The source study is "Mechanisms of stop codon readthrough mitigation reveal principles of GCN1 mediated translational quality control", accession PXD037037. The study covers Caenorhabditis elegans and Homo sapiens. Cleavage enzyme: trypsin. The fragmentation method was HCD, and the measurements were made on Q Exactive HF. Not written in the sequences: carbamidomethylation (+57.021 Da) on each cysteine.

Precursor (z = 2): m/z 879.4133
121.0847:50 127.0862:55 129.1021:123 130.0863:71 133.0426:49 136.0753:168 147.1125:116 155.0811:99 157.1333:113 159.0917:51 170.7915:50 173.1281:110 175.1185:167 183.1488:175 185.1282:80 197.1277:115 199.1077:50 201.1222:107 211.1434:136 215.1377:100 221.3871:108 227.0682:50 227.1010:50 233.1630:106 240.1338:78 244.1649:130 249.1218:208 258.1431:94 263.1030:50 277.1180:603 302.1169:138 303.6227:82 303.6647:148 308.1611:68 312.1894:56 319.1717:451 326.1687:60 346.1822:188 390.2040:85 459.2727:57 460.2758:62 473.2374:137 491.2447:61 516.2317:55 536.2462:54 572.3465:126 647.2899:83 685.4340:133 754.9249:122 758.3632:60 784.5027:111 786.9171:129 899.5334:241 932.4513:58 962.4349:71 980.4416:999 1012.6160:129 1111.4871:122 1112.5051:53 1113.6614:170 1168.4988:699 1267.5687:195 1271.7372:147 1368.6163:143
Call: FEITVGMPFSSGADGSR (99%)
PTMs: none
Elemental formula: C76H116N20O26S
Error: +1.7 ppm
Share of listed intensity explained: 51%
Cleavages seen: 8 of 16
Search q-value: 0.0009
Assignments: 175.1185 (y1); 319.1717 (y3); 980.4416 (y10); 1111.4871 (y11); 1168.4988 (y12); 1267.5687 (y13); 1368.6163 (y14); 277.1180 (b2); 390.2040 (b3); 491.2447 (b4); 962.4349 (y10-H2O); 473.2374 (b4-H2O); 249.1218 (a2); 173.1281 (TV-CO internal); 197.1277 (IT-H2O internal); 201.1222 (TV internal); 215.1377 (IT internal); 240.1338 (TVG-H2O internal); 258.1431 (TVG internal)
Another precursor seems to contribute: ALPGM[Oxidation]GTTIDVILINGR, charge 2, m/z 878.99; its peaks: 185.1282 (b2); 346.1822 (y3); 572.3465 (y5); 685.4340 (y6); 784.5027 (y7); 899.5334 (y8); 1012.6160 (y9); 1113.6614 (y10); 1271.7372 (y12)